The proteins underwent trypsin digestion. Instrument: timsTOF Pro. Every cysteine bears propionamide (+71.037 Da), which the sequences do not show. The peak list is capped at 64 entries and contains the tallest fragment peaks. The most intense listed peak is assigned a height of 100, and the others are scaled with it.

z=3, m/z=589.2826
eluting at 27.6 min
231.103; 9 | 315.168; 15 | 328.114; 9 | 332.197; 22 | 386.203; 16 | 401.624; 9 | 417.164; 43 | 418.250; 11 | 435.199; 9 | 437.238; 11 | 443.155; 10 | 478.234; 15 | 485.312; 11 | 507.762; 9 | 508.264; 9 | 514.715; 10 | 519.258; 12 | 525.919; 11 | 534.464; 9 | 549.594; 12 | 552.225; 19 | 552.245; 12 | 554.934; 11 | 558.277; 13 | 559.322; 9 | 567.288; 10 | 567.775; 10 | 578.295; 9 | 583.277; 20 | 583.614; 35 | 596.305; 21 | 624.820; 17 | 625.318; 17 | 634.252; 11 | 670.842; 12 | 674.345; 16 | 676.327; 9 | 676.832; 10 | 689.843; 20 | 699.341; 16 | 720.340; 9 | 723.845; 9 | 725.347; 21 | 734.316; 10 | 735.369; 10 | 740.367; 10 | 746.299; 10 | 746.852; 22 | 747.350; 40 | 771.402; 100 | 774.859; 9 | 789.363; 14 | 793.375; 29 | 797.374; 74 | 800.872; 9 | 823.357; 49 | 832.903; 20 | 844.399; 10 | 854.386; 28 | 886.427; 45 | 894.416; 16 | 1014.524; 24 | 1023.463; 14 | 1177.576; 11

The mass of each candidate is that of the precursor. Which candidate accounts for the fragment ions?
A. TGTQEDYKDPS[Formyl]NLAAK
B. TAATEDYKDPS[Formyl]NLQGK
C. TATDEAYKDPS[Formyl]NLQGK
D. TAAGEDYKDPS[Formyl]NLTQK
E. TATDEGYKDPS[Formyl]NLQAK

Answer: C
Matched b and y ions per candidate: 3 for A, 11 for B, 13 for C, 2 for D and 6 for E.

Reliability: probable
Ion assignments: 315.168 = y(3)-NH3 | 328.114 = internal DPS[Formyl] | 332.197 = y(3) | 386.203 = y(7) 2+ | 417.164 = internal ATDE | 435.199 = y(8)-NH3 2+ | 478.234 = internal AYKD | 507.762 = y(9) 2+ | 508.264 = y(9) 2+ 13C | 559.322 = y(5) | 583.277 = p-H2O 3+ | 583.614 = p-NH3 3+ | 624.820 = y(11) 2+ | 625.318 = y(11) 2+ 13C | 674.345 = y(6) | 746.852 = y(13) 2+ | 771.402 = y(7) | 797.374 = y(14) 2+ | 832.903 = y(15) 2+ | 886.427 = y(8) | 1014.524 = y(9) | 1177.576 = y(10)